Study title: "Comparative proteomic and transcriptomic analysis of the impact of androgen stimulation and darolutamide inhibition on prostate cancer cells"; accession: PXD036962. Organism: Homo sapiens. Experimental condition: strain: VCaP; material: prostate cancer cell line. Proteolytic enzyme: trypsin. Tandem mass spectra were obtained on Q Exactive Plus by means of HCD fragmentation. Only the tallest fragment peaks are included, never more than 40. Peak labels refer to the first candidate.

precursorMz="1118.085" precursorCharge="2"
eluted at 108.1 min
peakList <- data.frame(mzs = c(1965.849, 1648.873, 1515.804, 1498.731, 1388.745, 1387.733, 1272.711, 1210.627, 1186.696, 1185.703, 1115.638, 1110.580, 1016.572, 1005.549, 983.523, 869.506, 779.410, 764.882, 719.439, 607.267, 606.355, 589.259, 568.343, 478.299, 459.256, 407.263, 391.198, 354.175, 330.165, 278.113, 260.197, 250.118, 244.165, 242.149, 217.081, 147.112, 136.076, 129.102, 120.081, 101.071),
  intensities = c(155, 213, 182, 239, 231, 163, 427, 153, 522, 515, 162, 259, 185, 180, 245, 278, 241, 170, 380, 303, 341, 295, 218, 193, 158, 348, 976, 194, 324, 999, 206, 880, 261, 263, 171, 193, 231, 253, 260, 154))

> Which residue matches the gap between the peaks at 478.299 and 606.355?
Measured gap 128.056 versus residue mass 128.059: a match to glutamine (Q).

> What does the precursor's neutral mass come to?
The calculation (m/z − 1.00728) × 2 returns 2234.155 Da.

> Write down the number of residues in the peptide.
A total of 19 residues.

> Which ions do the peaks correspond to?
{"y(1)": 147.112, "y(2)": 260.197, "y(3)": 407.263, "y(4)": 478.299, "y(5)": 606.355, "y(6)": 719.439, "y(10)": 1185.703, "y(11)": 1272.711, "y(12)": 1387.733, "y(13)": 1515.804, "b(2)": 278.113, "b(3)": 391.198, "b(5)": 607.267, "y(1)-H2O": 129.102, "b(5)-H2O": 589.259, "b(13)-H2O": 1498.731, "a(2)": 250.118, "internal SE": 217.081, "internal IQ": 242.149, "internal ISE": 330.165, "internal PQQ": 354.175, "imm(Q)": 101.071, "imm(F)": 120.081, "imm(Y)": 136.076, "y(10) 13C": 1186.696, "y(12) 13C": 1388.745}

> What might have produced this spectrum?
* NYISEIQDSPQQLLQAFLK (confidence 99%)

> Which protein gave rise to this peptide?
Cytoplasmic dynein 2 heavy chain 1 (DYNC2H1, Q8NCM8), residues 405 to 423.